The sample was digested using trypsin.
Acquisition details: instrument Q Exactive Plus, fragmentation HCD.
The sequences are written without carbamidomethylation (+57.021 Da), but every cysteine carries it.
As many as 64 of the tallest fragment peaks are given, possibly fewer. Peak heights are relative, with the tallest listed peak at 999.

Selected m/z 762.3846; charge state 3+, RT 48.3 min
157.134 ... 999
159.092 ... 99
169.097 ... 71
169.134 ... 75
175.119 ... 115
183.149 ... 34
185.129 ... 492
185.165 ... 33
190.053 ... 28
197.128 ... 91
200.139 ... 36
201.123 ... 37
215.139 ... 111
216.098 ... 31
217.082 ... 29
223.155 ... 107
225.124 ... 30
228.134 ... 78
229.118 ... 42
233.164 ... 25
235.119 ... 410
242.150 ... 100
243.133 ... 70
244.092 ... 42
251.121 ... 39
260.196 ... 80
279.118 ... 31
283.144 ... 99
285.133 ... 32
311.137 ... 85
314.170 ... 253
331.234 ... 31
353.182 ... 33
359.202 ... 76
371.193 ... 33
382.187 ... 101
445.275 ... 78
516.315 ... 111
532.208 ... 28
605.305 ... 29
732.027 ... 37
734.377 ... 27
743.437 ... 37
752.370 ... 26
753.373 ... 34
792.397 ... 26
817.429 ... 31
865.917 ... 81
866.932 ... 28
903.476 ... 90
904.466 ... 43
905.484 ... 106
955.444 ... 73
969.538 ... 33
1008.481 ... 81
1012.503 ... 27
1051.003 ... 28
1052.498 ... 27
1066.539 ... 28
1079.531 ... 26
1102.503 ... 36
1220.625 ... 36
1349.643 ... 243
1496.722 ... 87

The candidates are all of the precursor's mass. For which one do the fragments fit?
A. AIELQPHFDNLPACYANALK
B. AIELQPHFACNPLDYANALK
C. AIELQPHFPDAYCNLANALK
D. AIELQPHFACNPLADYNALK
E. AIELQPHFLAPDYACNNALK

The peptide is AIELQPHFPDAYCNLANALK (C). b and y ion matches: 10 for A, 10 for B, 13 for C, 9 for D and 9 for E.

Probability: 99%
Peaks accounted for:
y2	260.196
y3	331.234
y4	445.275
y5	516.315
y7	743.437
y8	903.476
y9	1066.539
y12	1349.643
y13	1496.722
y15^2	865.917
y18^2	1051.003
b2	185.129
b3	314.170
a2	157.134
NL-CO internal	200.139
IE-CO internal	215.139
IE-H2O internal	225.124
NL internal	228.134
PH internal	235.119
LQ internal	242.150
IE internal	243.133
HF internal	285.133
ELQ-H2O internal	353.182
ELQ internal	371.193
PHF internal	382.187